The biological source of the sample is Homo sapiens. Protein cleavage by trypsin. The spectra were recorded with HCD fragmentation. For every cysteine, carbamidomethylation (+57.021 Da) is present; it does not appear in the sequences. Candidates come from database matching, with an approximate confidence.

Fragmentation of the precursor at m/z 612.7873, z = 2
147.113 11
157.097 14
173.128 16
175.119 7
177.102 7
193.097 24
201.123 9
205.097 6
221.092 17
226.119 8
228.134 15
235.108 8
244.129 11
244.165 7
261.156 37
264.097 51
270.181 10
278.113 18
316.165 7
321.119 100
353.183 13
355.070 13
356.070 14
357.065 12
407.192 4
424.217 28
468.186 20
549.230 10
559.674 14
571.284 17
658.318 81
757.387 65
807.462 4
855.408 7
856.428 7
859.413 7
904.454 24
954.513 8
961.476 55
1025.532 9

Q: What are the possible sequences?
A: [+43.0058]-GYGFVSFYNK
Match confidence: 99%

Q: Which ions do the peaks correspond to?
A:
- b3, 321.119
- y5, 658.318
- y6, 757.387
- y8, 961.476
- b2, 264.097
- y2, 261.156
- y3, 424.217
- y7, 904.454
- int YG-CO, 193.097
- b4, 468.186
- int YN, 278.113
- int YG, 221.092
- y4, 571.284
- y1, 147.113
- y2-NH3, 244.129
- int SF, 235.108
- int GF-CO, 177.102
- int GF, 205.097
- y3-NH3, 407.192

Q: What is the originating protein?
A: Nucleolysin TIAR (TIAL1, Q01085), residues 139 to 148.

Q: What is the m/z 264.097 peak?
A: m/z: 264.097 | Ion: b2 | Description: the first 2 residues (GY), charge 1+

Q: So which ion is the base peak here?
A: m/z 321.119 is identified as b3, representing the first 3 residues (GYG), charge 1+.

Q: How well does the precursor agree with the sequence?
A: Using the theoretical m/z of 612.7878, one obtains an error of -0.9 ppm.